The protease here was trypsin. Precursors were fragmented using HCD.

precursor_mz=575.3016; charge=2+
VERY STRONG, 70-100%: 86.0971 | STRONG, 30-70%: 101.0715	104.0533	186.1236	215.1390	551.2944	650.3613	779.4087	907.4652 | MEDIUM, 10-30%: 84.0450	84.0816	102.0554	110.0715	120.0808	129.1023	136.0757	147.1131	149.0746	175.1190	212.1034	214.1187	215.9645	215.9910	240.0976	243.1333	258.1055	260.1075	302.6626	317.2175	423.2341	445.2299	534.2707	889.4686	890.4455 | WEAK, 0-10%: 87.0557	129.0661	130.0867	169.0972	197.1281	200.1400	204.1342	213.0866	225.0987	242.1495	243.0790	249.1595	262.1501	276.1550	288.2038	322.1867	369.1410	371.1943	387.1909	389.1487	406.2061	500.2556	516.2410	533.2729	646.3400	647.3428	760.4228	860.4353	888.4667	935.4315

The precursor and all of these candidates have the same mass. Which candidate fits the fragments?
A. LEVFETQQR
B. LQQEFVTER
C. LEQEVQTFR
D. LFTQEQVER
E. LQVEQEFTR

Selected: C, LEQEVQTFR. Matched b and y ions stand at 3 for A, 2 for B, 10 for C, 2 for D and 3 for E.

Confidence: 99%
Peak identities: y1 +R at 175.12; y2 +F at 322.19; y3 +T at 423.23; y4 +Q at 551.29; y4^2 at 276.16; y5 +V at 650.36; y6 +E at 779.41; y7 +Q at 907.47; b2 +LE at 243.13; b3 +Q at 371.19; y3-NH3 at 406.21; y4-H2O at 533.27; y4-NH3 at 534.27; y7-H2O at 889.47; y7-NH3 at 890.45; y7-H2O^2 at 445.23; a2 at 215.14; imm. E-H2O at 84.05; imm. L/I at 86.10; imm. Q at 101.07; imm. E at 102.06; imm. F at 120.08